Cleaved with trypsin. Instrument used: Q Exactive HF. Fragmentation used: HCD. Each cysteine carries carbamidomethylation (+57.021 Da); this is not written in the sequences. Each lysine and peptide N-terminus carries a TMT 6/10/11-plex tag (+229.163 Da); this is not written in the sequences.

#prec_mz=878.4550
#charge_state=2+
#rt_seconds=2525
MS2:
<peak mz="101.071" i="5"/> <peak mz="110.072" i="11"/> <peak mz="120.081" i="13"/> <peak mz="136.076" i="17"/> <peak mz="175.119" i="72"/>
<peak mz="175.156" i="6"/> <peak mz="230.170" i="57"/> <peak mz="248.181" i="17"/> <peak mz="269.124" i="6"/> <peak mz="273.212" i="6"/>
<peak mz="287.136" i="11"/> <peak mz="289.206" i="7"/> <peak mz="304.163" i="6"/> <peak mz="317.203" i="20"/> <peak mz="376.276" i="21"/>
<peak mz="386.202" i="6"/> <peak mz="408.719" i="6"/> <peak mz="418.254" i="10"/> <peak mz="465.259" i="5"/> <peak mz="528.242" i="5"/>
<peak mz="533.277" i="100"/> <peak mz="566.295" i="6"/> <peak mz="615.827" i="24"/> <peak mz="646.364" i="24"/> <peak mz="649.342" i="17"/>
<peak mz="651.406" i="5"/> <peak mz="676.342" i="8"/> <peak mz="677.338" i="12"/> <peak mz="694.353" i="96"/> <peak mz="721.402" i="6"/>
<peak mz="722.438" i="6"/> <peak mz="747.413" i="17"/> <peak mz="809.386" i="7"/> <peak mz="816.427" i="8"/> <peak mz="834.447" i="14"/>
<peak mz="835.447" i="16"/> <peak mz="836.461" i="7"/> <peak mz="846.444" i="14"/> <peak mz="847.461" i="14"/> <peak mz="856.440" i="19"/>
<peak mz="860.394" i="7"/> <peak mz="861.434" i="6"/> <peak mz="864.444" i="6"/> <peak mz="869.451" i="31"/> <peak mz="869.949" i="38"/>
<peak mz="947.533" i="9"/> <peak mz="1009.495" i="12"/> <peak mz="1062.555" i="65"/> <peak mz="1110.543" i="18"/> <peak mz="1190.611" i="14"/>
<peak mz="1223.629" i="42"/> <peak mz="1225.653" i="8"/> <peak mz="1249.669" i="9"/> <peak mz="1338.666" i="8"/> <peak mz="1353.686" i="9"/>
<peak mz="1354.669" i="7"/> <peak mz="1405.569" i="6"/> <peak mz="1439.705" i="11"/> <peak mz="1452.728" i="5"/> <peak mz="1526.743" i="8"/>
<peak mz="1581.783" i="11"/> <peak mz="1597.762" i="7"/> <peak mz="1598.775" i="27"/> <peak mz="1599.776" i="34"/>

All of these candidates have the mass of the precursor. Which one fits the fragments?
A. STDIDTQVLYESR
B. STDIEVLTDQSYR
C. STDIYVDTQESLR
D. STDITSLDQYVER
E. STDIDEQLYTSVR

D, STDITSLDQYVER.

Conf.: 99%
Peak annotations: b3 = 533.28 | y5 = 694.35 | y1 = 175.12 | b8 = 1062.56 | tag ion = 230.17 | y10 = 1223.63 | precursor-NH3++ = 869.95 | precursor-H2O++ = 869.45 | b4 = 646.36 | b1 = 317.20 | y9 = 1110.54 | immonium Y = 136.08 | b5 = 747.41 | b9 = 1190.61 | b6 = 834.45 | y5-NH3 = 677.34 | y8 = 1009.50 | y12 = 1439.71 | b12 = 1581.78 | y2-NH3 = 287.14 | b2 = 418.25 | b10 = 1353.69 | b7 = 947.53 | y11 = 1338.67 | b6-H2O = 816.43 | y5-H2O = 676.34 | a1 = 289.21 | y6 = 809.39 | y2 = 304.16 | y3-NH3 = 386.20 | y4 = 566.30 | immonium Q = 101.07 | b11 = 1452.73